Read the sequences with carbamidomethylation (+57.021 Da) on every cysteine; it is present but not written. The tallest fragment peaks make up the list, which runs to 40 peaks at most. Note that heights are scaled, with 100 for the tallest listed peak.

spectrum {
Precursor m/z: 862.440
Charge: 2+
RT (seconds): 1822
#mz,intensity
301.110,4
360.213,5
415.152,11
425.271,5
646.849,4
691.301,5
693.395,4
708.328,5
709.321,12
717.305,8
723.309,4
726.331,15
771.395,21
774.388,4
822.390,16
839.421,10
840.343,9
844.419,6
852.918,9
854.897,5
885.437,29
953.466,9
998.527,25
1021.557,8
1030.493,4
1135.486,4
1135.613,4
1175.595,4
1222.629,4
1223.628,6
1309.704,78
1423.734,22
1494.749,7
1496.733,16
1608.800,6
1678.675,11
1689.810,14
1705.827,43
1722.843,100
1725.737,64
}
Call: DNANPTILNPSDLPSR [probable, 90%]
Molecular formula: C72H118N22O27
Calculated monoisotopic mass: 1722.8537 Da
Intensity explained: 44%
Backbone bonds with an ion: 6 of 15
Protein: MIP18 family-like domain-containing protein (PDIGIT_LOCUS5224, A0A9W4UB98)
Protein positions: 6-21
Organism: Periconia digitata
Order taken from the database: N2-A3, P5-I7, P10-R16
Fragment ions: b3 301.110; b4 415.152; internal-PTIL 425.271; y12-17^2 646.849; b7-18 708.328; b7-17 709.321; b7 726.331; y7 771.395; b8-17 822.390; b8 839.421; y8 885.437; b9 953.466; y9 998.527; y12 1309.704; y13 1423.734; y15 1608.800

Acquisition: Sample species: Periconia digitata. The sample: strain: Y3 (CNCM I-4278); material: mycelium. The digestion used trypsin. Spectra were acquired on timsTOF Pro.